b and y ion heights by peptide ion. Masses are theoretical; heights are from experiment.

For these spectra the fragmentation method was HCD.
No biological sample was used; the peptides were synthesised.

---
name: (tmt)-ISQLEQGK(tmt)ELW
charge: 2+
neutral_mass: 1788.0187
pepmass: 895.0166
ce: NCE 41
m_z: [1446.779, 1359.747, 1231.688, 1118.604, 989.562, 985.552, 928.530, 861.503, 804.482, 800.472, 792.972, 736.430, 671.908, 671.429, 558.345, 430.286, 343.254, 205.097]
int: [1600, 500, 1000, 1899, 2200, 1899, 3401, 4199, 1600, 6499, 1400, 4900, 3000, 5298, 10000, 5400, 7500, 400]
label: ["y10", "y9", "y8", "y7", "y6", "b7", "b6", "y5", "y4", "b5", "b10++", "b9++", "b8++", "b4", "b3", "b2", "b1", "y1"]

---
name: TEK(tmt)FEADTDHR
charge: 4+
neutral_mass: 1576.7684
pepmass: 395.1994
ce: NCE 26
m_z: [843.359, 714.317, 643.279, 588.355, 528.253, 495.717, 449.900, 427.205, 422.183, 357.662, 322.143, 312.178, 294.681, 264.630, 231.098, 175.119, 156.593]
int: [2100, 9399, 5601, 2700, 4600, 3301, 2600, 2100, 2500, 5200, 2200, 10000, 2600, 3401, 5298, 3899, 700]
label: ["y7", "y6", "y5", "b3", "y4", "y8++", "y9+++", "y3", "y7++", "y6++", "y5++", "y2", "b3++", "y4++", "b2", "y1", "y2++"]

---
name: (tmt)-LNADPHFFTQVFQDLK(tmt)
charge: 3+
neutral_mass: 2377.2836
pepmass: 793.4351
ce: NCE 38
m_z: [1501.825, 1354.757, 1207.688, 1106.641, 1024.541, 978.582, 879.514, 877.473, 868.472, 740.414, 732.445, 700.862, 643.361, 636.832, 604.387, 586.309, 528.334, 512.774, 489.360, 457.297, 439.240, 376.276, 343.254]
int: [200, 400, 500, 200, 100, 800, 2300, 700, 100, 1400, 1000, 300, 10000, 200, 1300, 400, 400, 900, 2400, 300, 2400, 1500, 500]
label: ["y10", "y9", "y8", "y7", "b7", "y6", "y5", "b6", "y12++", "b5", "y4", "b10++", "b4", "b9++", "y3", "b8++", "b3", "b7++", "y2", "b2", "b6++", "y1", "b1"]

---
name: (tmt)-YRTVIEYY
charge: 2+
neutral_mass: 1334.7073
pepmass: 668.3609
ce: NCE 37
m_z: [991.577, 862.535, 749.451, 577.824, 549.335, 496.292, 431.771, 375.229, 345.145, 182.081]
int: [5898, 1400, 1700, 1400, 900, 10000, 2000, 1600, 1600, 4299]
label: ["b6", "b5", "b4", "b7++", "b2", "b6++", "b5++", "b4++", "y2", "y1"]

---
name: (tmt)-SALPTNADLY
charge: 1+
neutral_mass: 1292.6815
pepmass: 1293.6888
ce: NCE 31
m_z: [1112.615, 999.531, 906.457, 884.504, 813.467, 793.373, 699.424, 598.376, 595.272, 501.323, 388.239, 317.202]
int: [2100, 5801, 300, 1500, 2100, 1899, 1300, 200, 400, 10000, 5801, 1100]
label: ["b9", "b8", "y8", "b7", "b6", "y7", "b5", "b4", "y5", "b3", "b2", "b1"]

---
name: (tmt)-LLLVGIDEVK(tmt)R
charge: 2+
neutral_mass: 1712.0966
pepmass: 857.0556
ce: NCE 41
m_z: [1370.857, 1257.773, 1144.689, 1082.666, 1045.620, 988.599, 953.623, 875.515, 838.596, 770.000, 760.488, 725.512, 668.491, 631.445, 569.422, 532.377, 456.338, 343.254, 175.119]
int: [2900, 3000, 3701, 900, 4099, 800, 1600, 800, 300, 600, 4800, 1700, 2400, 1400, 7100, 900, 9199, 10000, 2700]
label: ["y10", "y9", "y8", "b8", "y7", "y6", "b7", "y5", "b6", "b10++", "y4", "b5", "b4", "y3", "b3", "y2", "b2", "b1", "y1"]

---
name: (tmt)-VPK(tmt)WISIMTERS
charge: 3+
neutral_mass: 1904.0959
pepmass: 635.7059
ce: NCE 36
m_z: [1122.561, 936.482, 823.398, 822.483, 788.940, 757.962, 740.413, 736.366, 707.438, 641.918, 623.282, 585.376, 541.860, 492.241, 485.318, 392.278, 391.194, 329.239, 262.151, 106.050]
int: [400, 600, 1300, 900, 10000, 500, 200, 200, 1100, 1600, 600, 1500, 1200, 200, 1200, 600, 200, 5000, 1100, 100]
label: ["y9", "y8", "y7", "b10++", "y11++", "b9++", "y10++", "y6", "b8++", "b7++", "y5", "b6++", "b5++", "y4", "b4++", "b3++", "y3", "b1", "y2", "y1"]

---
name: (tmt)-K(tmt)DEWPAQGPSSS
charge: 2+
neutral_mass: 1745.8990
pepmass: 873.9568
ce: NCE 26
m_z: [1370.747, 1313.725, 1185.667, 1114.630, 1045.458, 1017.577, 916.416, 831.498, 821.435, 777.919, 734.403, 730.337, 702.455, 685.877, 657.366, 633.284, 593.337, 587.428, 562.247, 434.188, 377.167, 280.114, 193.082]
int: [1400, 3201, 2600, 300, 200, 6001, 1100, 2800, 3799, 3701, 600, 5801, 3201, 6299, 10000, 400, 2500, 700, 1899, 4299, 3201, 300, 300]
label: ["b8", "b7", "b6", "b5", "y10", "b4", "y9", "b3", "b11++", "b10++", "b9++", "y8", "b2", "b8++", "b7++", "y7", "b6++", "b1", "y6", "y5", "y4", "y3", "y2"]

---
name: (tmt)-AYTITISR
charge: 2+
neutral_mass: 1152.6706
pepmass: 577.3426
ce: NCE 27
m_z: [979.566, 892.534, 853.478, 779.450, 690.414, 678.402, 589.367, 565.318, 476.283, 464.271, 375.235, 301.207, 262.151, 175.119]
int: [3201, 3000, 3899, 6099, 1899, 3601, 1400, 2300, 800, 2300, 500, 6499, 1200, 10000]
label: ["b7", "b6", "y7", "b5", "y6", "b4", "y5", "b3", "y4", "b2", "y3", "b1", "y2", "y1"]

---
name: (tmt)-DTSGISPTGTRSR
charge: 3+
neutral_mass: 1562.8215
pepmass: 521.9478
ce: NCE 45
m_z: [861.454, 790.414, 774.422, 703.382, 695.362, 677.369, 610.323, 590.298, 576.321, 559.799, 533.277, 516.283, 446.245, 431.230, 418.252, 387.714, 345.197, 288.664, 262.151, 209.630, 175.119]
int: [400, 700, 600, 1700, 300, 500, 500, 10000, 300, 200, 2600, 600, 1200, 800, 600, 1000, 1600, 200, 700, 100, 1899]
label: ["y8", "b6", "y7", "b5", "b12++", "y6", "y12++", "b4", "y5", "y11++", "b3", "y10++", "b2", "y8++", "y3", "y7++", "b1", "y5++", "y2", "y3++", "y1"]

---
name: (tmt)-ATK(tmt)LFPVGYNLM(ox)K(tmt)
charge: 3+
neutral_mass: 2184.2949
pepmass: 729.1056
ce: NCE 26
m_z: [1313.713, 1166.644, 1069.591, 1019.665, 970.523, 943.055, 913.501, 905.521, 872.597, 832.003, 775.461, 750.438, 718.439, 657.360, 636.908, 636.395, 608.397, 583.826, 558.863, 523.311, 510.336, 457.254, 436.802, 376.276, 375.723]
int: [700, 4299, 400, 1899, 2400, 400, 600, 700, 500, 2500, 2700, 1500, 2800, 500, 1400, 1100, 4500, 1500, 400, 1200, 10000, 300, 1200, 800, 300]
label: ["y9", "y8", "y7", "b5", "y6", "y12++", "y5", "b12++", "b4", "b11++", "b10++", "y4", "b9++", "y9++", "b8++", "y3", "b7++", "y8++", "b6++", "y2", "b5++", "y5++", "b4++", "y1", "y4++"]

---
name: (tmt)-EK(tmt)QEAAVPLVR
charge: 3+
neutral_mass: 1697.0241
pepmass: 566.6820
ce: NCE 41
m_z: [1311.767, 1214.714, 1115.646, 1044.609, 982.568, 973.572, 854.509, 725.467, 712.929, 670.417, 656.387, 654.430, 607.861, 583.393, 558.327, 522.808, 487.290, 484.324, 422.768, 387.271, 359.213, 358.739, 274.187, 242.666, 175.119]
int: [100, 300, 500, 300, 700, 100, 800, 1899, 400, 1000, 500, 800, 6299, 500, 10000, 4399, 3101, 2600, 700, 100, 1000, 300, 300, 100, 4900]
label: ["b8", "b7", "b6", "b5", "y9", "b4", "y8", "y7", "b9++", "y10++", "b8++", "y6", "b7++", "y5", "b6++", "b5++", "b4++", "y4", "b3++", "y3", "b1", "b2++", "y2", "y4++", "y1"]

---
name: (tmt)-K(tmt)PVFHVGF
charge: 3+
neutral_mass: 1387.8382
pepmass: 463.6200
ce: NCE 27
m_z: [930.618, 802.425, 612.387, 583.876, 534.342, 465.812, 392.278, 322.176, 294.218, 223.108, 166.086]
int: [200, 100, 200, 700, 10000, 6602, 400, 600, 400, 800, 600]
label: ["b4", "y7", "b7++", "b6++", "b5++", "b4++", "b3++", "y3", "b1++", "y2", "y1"]